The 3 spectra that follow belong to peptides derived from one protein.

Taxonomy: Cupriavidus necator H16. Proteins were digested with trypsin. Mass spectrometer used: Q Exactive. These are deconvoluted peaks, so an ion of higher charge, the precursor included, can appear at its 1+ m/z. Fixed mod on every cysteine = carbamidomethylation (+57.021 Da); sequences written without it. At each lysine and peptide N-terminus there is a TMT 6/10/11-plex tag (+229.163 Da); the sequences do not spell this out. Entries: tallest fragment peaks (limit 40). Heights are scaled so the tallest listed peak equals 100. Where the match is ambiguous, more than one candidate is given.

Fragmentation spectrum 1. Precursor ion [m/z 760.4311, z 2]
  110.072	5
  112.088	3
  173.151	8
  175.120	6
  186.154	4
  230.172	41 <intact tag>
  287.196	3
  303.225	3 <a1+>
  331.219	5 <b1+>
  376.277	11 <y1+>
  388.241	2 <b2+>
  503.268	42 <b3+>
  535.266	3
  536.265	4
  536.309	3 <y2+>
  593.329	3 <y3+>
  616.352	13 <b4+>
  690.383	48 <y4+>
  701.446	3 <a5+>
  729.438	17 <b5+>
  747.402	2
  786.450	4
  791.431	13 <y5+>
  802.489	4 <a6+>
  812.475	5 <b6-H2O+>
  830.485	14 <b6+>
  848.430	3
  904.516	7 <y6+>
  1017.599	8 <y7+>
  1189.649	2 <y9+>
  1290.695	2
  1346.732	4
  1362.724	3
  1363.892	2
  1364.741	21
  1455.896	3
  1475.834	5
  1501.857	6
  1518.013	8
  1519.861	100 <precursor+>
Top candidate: TGDILTPGCK
Estimated confidence: very high

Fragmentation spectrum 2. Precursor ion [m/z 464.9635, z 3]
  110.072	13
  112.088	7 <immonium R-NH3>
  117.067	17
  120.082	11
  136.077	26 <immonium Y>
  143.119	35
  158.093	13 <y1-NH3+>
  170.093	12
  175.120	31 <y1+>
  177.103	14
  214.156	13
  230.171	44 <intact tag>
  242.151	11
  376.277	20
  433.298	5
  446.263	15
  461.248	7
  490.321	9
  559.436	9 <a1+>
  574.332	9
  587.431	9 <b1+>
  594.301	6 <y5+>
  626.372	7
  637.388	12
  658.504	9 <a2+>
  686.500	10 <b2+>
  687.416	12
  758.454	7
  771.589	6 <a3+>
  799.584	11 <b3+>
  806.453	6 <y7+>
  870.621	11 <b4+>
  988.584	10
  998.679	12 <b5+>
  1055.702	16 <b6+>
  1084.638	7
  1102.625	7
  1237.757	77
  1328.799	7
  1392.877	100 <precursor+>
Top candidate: KVLAQGYR
Estimated confidence: very high

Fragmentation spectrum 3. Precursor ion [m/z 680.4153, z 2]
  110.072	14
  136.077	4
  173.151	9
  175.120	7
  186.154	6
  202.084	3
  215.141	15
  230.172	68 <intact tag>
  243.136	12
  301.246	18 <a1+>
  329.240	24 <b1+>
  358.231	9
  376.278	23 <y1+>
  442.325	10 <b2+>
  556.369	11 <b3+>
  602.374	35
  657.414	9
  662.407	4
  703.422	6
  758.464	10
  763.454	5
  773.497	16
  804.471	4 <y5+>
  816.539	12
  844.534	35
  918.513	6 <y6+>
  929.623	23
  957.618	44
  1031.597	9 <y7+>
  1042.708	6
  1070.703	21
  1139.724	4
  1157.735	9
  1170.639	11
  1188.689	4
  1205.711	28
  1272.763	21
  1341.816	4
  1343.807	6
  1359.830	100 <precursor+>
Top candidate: VLNALDEK
Estimated confidence: high

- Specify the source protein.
  3-isopropylmalate dehydrogenase (leuB3, Q0K8H0).

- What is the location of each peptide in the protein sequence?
  VLNALDEK (22-29), KVLAQGYR (323-330), TGDILTPGCK (331-340).

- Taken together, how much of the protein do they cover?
  Sequence coverage: 26/355 residues, 7%.